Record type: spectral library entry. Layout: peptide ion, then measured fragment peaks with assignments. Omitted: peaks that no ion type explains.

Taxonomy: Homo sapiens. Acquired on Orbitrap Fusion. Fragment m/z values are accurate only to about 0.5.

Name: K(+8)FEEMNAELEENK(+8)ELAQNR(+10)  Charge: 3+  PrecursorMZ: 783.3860
185.10 : 25 y1
266.08 : 22 b2-H2O
299.10 : 39 y2
427.22 : 24 y3
498.32 : 51 y4
521.36 : 30 y13+++
611.37 : 99 y5
612.33 : 20 y5 isotope
672.35 : 25 y11-H2O++
740.37 : 100 y6
741.33 : 34 y6 isotope
777.61 : 36 precursor-H2O+++
838.47 : 22 y14++
876.44 : 41 y7
968.51 : 22 y16++
987.44 : 37 b8
988.49 : 25 b8 isotope
990.46 : 36 y8
1033.04 : 57 y17++
1101.47 : 33 y9-H2O
1106.66 : 39 y18++
1119.51 : 40 y9
1120.46 : 22 y9 isotope
1231.50 : 25 y10-NH3
1248.56 : 52 y10
1249.51 : 31 y10 isotope
1361.64 : 27 y11
Chance of being right: 99%

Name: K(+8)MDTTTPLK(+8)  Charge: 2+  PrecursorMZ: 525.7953
104.09 : 6 M immonium
137.12 : 100 y1-H2O
155.08 : 33 y1
268.19 : 14 y2 or b2
347.26 : 5 y3-H2O
365.22 : 61 y3
383.15 : 6 b3
466.27 : 11 y4
516.86 : 12 precursor-H2O++
549.30 : 4 y5-H2O
650.30 : 7 y6-H2O
668.35 : 24 y6
686.30 : 17 b6
687.29 : 5 b6 isotope
783.39 : 30 y7 or b7
878.43 : 4 b8-H2O
914.44 : 28 y8
915.41 : 16 y8 isotope
Chance of being right: 99%